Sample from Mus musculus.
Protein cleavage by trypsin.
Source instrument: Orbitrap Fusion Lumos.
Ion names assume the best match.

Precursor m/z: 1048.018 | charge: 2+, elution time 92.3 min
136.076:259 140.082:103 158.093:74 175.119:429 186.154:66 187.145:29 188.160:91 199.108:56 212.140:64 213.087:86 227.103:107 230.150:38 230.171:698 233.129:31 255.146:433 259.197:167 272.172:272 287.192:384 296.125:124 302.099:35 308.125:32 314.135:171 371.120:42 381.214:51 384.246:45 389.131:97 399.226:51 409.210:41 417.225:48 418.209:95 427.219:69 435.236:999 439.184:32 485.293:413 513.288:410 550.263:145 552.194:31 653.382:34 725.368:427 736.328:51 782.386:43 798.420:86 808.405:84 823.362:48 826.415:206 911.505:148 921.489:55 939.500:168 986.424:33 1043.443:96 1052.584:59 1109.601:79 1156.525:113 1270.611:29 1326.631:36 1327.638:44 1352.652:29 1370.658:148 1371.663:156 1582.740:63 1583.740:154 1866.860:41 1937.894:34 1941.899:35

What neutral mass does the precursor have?
It comes to 2094.021 Da, via (m/z − 1.00728) × 2.

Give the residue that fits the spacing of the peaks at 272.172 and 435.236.
The two peaks differ by 163.064; this matches tyrosine (Y), residue mass 163.063.

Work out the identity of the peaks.
175.119 = y1 +R, 272.172 = y2 +P, 435.236 = y3 +Y, 550.263 = y4 +D, 736.328 = y6 +GE, 823.362 = y7 +S, 986.424 = y8 +Y, 1043.443 = y9 +G, 1156.525 = y10 +I, 1370.658 = y12 +TI, 1582.740 = y14 +PD, 287.192 = b1 +(tmt)-G, 384.246 = b2 +P, 513.288 = b3 +E, 725.368 = b5 +PD, 826.415 = b6 +T, 939.500 = b7 +I, 1052.584 = b8 +I, 1109.601 = b9 +G, 158.093 = y1-NH3, 255.146 = y2-NH3, 417.225 = y3-H2O, 418.209 = y3-NH3, 1352.652 = y12-H2O, 808.405 = b6-H2O, 921.489 = b7-H2O, 259.197 = a1, 485.293 = a3, 798.420 = a6, 911.505 = a7, 199.108 = internal PE-CO, 213.087 = internal PD, 227.103 = internal PE, 296.125 = internal PDT-H2O, 302.099 = internal GED, 308.125 = internal GYS, 314.135 = internal PDT, 389.131 = internal SGED, 427.219 = internal PDTI, 439.184 = internal PEPD, 136.076 = imm. Y, 230.171 = whole tag, 1371.663 = y12 isotope

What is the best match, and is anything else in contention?
#1 (tmt)-GPEPDTIIGYSGEDYPR - very high, 99%

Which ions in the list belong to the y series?
y1, y2, y3, y4, y6, y7, y8, y9, y10, y12 and y14.

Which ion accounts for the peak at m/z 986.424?
The peak at m/z 986.424 is the ion y8, which here means the last 8 residues (YSGEDYPR), charge 1+.